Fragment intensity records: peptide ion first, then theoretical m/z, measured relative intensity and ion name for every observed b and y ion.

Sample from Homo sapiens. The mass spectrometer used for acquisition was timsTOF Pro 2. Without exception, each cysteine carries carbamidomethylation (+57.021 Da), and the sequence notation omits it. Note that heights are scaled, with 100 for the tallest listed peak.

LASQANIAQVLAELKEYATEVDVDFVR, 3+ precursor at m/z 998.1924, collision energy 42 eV
274.19 ... 10.47 y2, 400.22 ... 10.47 b4, 421.26 ... 9.52 y3, 471.26 ... 77.15 b5
536.28 ... 10.47 y4, 540.27 ... 51.42 y9²⁺, 585.30 ... 70.46 b6, 635.35 ... 23.80 y5
698.38 ... 9.52 b7, 750.38 ... 30.47 y6, 769.42 ... 14.28 b8, 785.89 ... 35.23 y13²⁺
840.47 ... 25.71 b16²⁺, 849.45 ... 13.33 y7, 897.48 ... 9.52 b9, 906.95 ... 10.47 y15²⁺
922.00 ... 52.39 b17²⁺, 978.49 ... 82.86 y8, 996.55 ... 30.47 b10, 999.01 ... 44.75 y17²⁺
1048.55 ... 56.20 y18²⁺, 1079.54 ... 72.36 y9, 1112.58 ... 19.04 y19²⁺, 1148.10 ... 100.00 y20²⁺
1150.57 ... 58.11 y10, 1180.67 ... 20.95 b12, 1204.64 ... 52.39 y21²⁺, 1261.66 ... 33.33 y22²⁺
1297.18 ... 9.52 y23²⁺, 1361.21 ... 39.99 y24²⁺, 1404.72 ... 21.90 y25²⁺, 1422.80 ... 51.42 b14
1442.68 ... 9.52 y12

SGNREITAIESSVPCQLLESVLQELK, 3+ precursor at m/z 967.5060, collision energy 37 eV
389.24 ... 53.86 y3, 415.21 ... 44.24 b8²⁺, 471.75 ... 52.88 b9²⁺, 517.30 ... 43.26 y4
536.28 ... 90.38 b10²⁺, 579.79 ... 31.74 b11²⁺, 623.31 ... 26.93 b12²⁺, 630.38 ... 13.46 y5
657.33 ... 21.15 b6, 672.84 ... 35.57 b13²⁺, 729.45 ... 9.61 y6, 778.92 ... 52.88 y13²⁺
980.01 ... 38.45 y17²⁺, 1036.55 ... 59.62 y18²⁺, 1043.02 ... 9.61 b19²⁺, 1058.61 ... 40.38 y9
1071.54 ... 26.93 b10, 1243.66 ... 10.58 y22²⁺, 1299.75 ... 9.61 y11, 1321.16 ... 23.07 b24²⁺
1321.71 ... 46.14 y23²⁺, 1344.68 ... 100.00 b13, 1556.84 ... 49.05 y13

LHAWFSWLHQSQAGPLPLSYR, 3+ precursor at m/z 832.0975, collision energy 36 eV
251.15 ... 86.13 b2, 322.19 ... 66.16 b3, 508.27 ... 38.45 b4, 635.35 ... 38.45 y5
655.34 ... 83.06 b5, 727.38 ... 32.30 y13²⁺, 742.37 ... 32.30 b6, 783.92 ... 43.07 y14²⁺
796.89 ... 50.78 b13²⁺, 845.49 ... 33.84 y7, 902.51 ... 76.90 y8, 928.45 ... 33.84 b7
930.47 ... 16.92 b16²⁺, 973.55 ... 58.45 y9, 979.00 ... 15.38 b17²⁺, 994.01 ... 35.38 y17²⁺
1079.06 ... 35.38 b19²⁺, 1087.05 ... 36.91 y18²⁺, 1101.61 ... 15.38 y10, 1122.57 ... 83.06 y19²⁺
1160.59 ... 20.00 b20²⁺, 1188.64 ... 100.00 y11, 1316.70 ... 33.84 y12

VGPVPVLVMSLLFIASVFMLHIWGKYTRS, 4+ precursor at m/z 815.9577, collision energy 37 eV
254.15 ... 53.42 b3, 353.22 ... 52.44 b4, 450.27 ... 64.06 b5, 526.26 ... 11.65 y4
549.34 ... 45.63 b6, 574.30 ... 79.59 y9²⁺, 630.85 ... 35.91 y10²⁺, 654.36 ... 66.02 y5
662.42 ... 73.78 b7, 696.37 ... 24.27 y11²⁺, 711.38 ... 9.71 y6, 761.49 ... 24.27 b8
769.90 ... 62.16 y12²⁺, 819.43 ... 49.51 y13²⁺, 862.95 ... 54.35 y14²⁺, 897.46 ... 25.24 y7
898.47 ... 100.00 y15²⁺, 955.01 ... 19.42 y16²⁺, 979.56 ... 47.58 b10, 1010.54 ... 14.56 y8
1028.55 ... 49.51 y17²⁺, 1085.09 ... 9.71 y18²⁺, 1141.63 ... 43.70 y19²⁺, 1147.60 ... 10.68 y9
1185.15 ... 22.33 y20²⁺, 1205.73 ... 9.71 b12, 1250.67 ... 9.71 y21²⁺, 1300.20 ... 20.39 y22²⁺
1352.80 ... 22.33 b13, 1538.79 ... 36.89 y12

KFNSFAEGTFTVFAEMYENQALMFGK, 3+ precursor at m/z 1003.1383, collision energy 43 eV
204.13 ... 76.66 y2, 351.20 ... 39.99 y3, 390.21 ... 100.00 b3, 477.25 ... 35.01 b4
482.24 ... 61.67 y4, 491.74 ... 68.31 b9²⁺, 595.33 ... 46.66 y5, 600.79 ... 79.98 y10²⁺
615.79 ... 16.66 b11²⁺, 695.35 ... 18.33 b6, 738.86 ... 50.00 b13²⁺, 824.39 ... 20.00 b7
838.90 ... 48.34 b15²⁺, 881.42 ... 38.33 b8, 908.47 ... 66.65 y8, 982.46 ... 16.66 b9
1037.51 ... 43.33 y9, 1050.47 ... 36.67 b18²⁺, 1129.53 ... 38.33 b10, 1171.53 ... 86.67 b20²⁺
1200.57 ... 88.33 y10, 1207.04 ... 18.33 b21²⁺, 1329.65 ... 18.33 b12, 1331.61 ... 86.67 y11
1476.72 ... 48.34 b13

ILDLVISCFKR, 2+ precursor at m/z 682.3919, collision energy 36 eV
342.20 ... 100.00 b3, 554.35 ... 53.32 b5, 697.35 ... 11.11 y5, 810.43 ... 30.00 y6
1137.61 ... 50.00 y9

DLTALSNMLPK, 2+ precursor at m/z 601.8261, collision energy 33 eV
229.12 ... 5.82 b2, 244.17 ... 12.17 y2, 330.17 ... 26.98 b3, 357.25 ... 36.50 y3
401.20 ... 75.68 b4, 602.33 ... 31.23 y5, 689.37 ... 100.00 y6, 802.45 ... 44.43 y7
846.40 ... 14.28 b8, 873.49 ... 33.86 y8, 974.53 ... 36.50 y9

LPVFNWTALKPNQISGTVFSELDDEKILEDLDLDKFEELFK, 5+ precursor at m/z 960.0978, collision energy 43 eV
310.21 ... 96.83 b3, 407.27 ... 34.91 y3, 470.76 ... 38.09 y7²⁺, 528.27 ... 17.46 y8²⁺
536.31 ... 71.44 y4, 571.32 ... 69.82 b5, 584.82 ... 76.17 y9²⁺, 642.33 ... 85.69 y10²⁺
698.87 ... 68.26 y11²⁺, 755.41 ... 44.43 b13²⁺, 756.39 ... 39.67 y12²⁺, 812.42 ... 15.87 y6
858.45 ... 80.96 b7, 877.45 ... 79.35 y14²⁺, 929.49 ... 52.39 b8, 934.51 ... 17.46 b17²⁺
940.51 ... 68.26 y7, 984.04 ... 88.87 b18²⁺, 998.04 ... 100.00 y16²⁺, 1042.57 ... 17.46 b9
1055.54 ... 39.67 y8, 1057.58 ... 69.82 b19²⁺, 1062.56 ... 19.04 y17²⁺, 1120.07 ... 36.50 y18²⁺
1168.62 ... 15.87 y9, 1170.67 ... 17.46 b10, 1177.59 ... 34.91 y19²⁺, 1234.13 ... 15.87 y20²⁺
1279.67 ... 17.46 b23²⁺, 1283.65 ... 76.17 y10, 1337.18 ... 44.43 b24²⁺, 1342.17 ... 33.33 y22²⁺
1401.70 ... 96.83 b25²⁺, 1415.70 ... 66.65 y23²⁺, 1465.23 ... 77.78 y24²⁺, 1465.75 ... 58.74 b26²⁺

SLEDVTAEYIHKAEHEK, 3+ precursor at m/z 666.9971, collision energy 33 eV
330.17 ... 44.21 b3, 413.21 ... 60.01 y3, 439.73 ... 100.00 y7²⁺, 445.19 ... 36.84 b4
496.27 ... 42.11 y8²⁺, 542.26 ... 39.99 y4, 613.29 ... 68.41 y5, 642.32 ... 33.69 y10²⁺
645.31 ... 24.21 b6, 677.84 ... 53.66 y11²⁺, 716.35 ... 11.58 b7, 728.36 ... 29.47 y12²⁺
729.37 ... 56.84 b13²⁺, 741.39 ... 21.06 y6, 777.90 ... 77.88 y13²⁺, 835.41 ... 24.21 y14²⁺
878.45 ... 68.41 y7, 899.93 ... 46.31 y15²⁺, 991.53 ... 23.16 y8, 1154.60 ... 31.57 y9
1258.59 ... 11.58 b11, 1354.68 ... 11.58 y11, 1457.73 ... 13.68 b13

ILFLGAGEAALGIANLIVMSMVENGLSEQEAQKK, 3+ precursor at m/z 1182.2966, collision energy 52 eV
374.24 ... 63.48 b3, 474.24 ... 44.43 y8²⁺, 487.33 ... 82.52 b4, 544.35 ... 76.17 b5
603.35 ... 39.67 y5, 615.39 ... 39.67 b6, 731.40 ... 87.30 y6, 801.45 ... 41.26 b8
839.41 ... 66.65 y15²⁺, 872.49 ... 38.09 b9, 943.52 ... 39.67 b10, 947.48 ... 69.82 y8
1117.58 ... 36.50 y10, 1124.57 ... 69.82 y20²⁺, 1160.09 ... 34.91 y21²⁺, 1216.63 ... 44.43 y22²⁺
1231.63 ... 69.82 y11, 1245.14 ... 44.43 y23²⁺, 1301.68 ... 100.00 y24²⁺, 1372.72 ... 65.09 y26²⁺
1437.24 ... 33.33 y27²⁺, 1459.74 ... 15.87 y13, 1465.75 ... 76.17 y28²⁺, 1501.27 ... 53.96 y29²⁺
1529.78 ... 46.02 y30²⁺

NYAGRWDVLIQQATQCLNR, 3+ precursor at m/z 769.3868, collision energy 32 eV
289.16 ... 100.00 y2, 349.15 ... 12.26 b3, 396.20 ... 78.32 y6²⁺, 402.25 ... 44.34 y3
481.73 ... 48.12 b8²⁺, 495.74 ... 39.62 y8²⁺, 538.27 ... 68.85 b9²⁺, 559.77 ... 24.52 y9²⁺
562.27 ... 62.26 b5, 562.28 ... 73.58 y4, 594.81 ... 25.46 b10²⁺, 616.31 ... 22.64 y10²⁺
658.84 ... 20.75 b11²⁺, 690.34 ... 54.74 y5, 722.87 ... 20.75 b12²⁺, 758.39 ... 48.12 b13²⁺
791.38 ... 50.00 y6, 808.91 ... 23.58 b14²⁺, 862.42 ... 9.44 y7, 863.38 ... 34.91 b7
962.45 ... 30.20 b8, 990.48 ... 27.37 y8, 1015.02 ... 66.02 y17²⁺, 1075.53 ... 33.01 b9
1118.54 ... 65.09 y9, 1188.62 ... 29.25 b10, 1231.62 ... 33.01 y10, 1316.67 ... 13.21 b11
1616.82 ... 32.08 b14

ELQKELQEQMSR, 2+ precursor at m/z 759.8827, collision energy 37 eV
243.13 ... 98.68 b2, 262.15 ... 64.45 y2, 371.19 ... 48.68 b3, 393.19 ... 82.91 y3
499.29 ... 32.89 b4, 521.25 ... 86.87 y4, 628.33 ... 46.04 b5, 650.29 ... 100.00 y5
741.41 ... 34.20 b6, 778.35 ... 56.59 y6, 869.47 ... 72.36 b7, 891.44 ... 80.27 y7
1020.48 ... 38.16 y8, 1148.57 ... 31.57 y9, 1276.63 ... 13.16 y10, 1344.65 ... 55.27 b11